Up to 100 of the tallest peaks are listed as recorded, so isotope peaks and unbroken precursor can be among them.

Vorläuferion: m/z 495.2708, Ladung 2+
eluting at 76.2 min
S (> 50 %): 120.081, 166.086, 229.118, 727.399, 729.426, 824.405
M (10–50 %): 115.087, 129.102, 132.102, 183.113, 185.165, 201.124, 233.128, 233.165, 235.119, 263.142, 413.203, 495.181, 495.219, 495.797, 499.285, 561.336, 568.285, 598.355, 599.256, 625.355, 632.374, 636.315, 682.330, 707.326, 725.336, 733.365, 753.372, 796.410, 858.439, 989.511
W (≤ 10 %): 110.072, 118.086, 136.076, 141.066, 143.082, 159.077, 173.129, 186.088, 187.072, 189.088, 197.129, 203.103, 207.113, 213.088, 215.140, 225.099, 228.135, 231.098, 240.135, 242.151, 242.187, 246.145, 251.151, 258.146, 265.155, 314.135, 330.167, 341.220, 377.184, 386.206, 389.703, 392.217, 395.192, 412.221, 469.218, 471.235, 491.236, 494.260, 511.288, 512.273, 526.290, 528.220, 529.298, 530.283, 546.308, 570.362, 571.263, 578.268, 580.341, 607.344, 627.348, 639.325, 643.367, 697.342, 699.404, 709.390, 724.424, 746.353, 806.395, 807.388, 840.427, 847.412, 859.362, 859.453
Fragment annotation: y1+ at 132.102, b2-H2O+ at 240.135, b2+ at 258.146, y2+ at 263.142, b3+ at 386.206, b4+ at 499.285, a5+ at 570.362, b5-H2O+ at 580.341, b5+ at 598.355, a6+ at 699.404, b6-H2O+ at 709.390, b6+ at 727.399, b7-H2O+ at 840.427, b7+ at 858.439
Candidates, best first:
  KEQIVEML [99%]
PTMs: none
Theoretical neutral mass: 988.5263 Da
Precursor mass error: +0.7 ppm
Protein match: SCAN domain-containing protein 1 (SCAND1, P57086)
Residues: 144-151
Order taken from the database: K1-E2
Probably mixed in: AANPHSFVF (2+), giving b2+ at 143.082, y1+ at 166.086, y2+ at 265.155, y3+ at 412.221, b5+ at 491.236, b6+ at 578.268, y5+ at 636.315, b7+ at 725.336, y6+ at 733.365, b8+ at 824.405, y7+ at 847.412

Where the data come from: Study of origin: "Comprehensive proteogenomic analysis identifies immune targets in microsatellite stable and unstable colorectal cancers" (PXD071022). Sample source (organism): Homo sapiens. Sample conditions: material: primary tumor tissue (colon); clinical group: colorectal adenocarcinoma; extract: HLA class I peptides (W6/32 immunoprecipitation). Digestion protocol: none (no protease). Spectrometer: Orbitrap Ascend.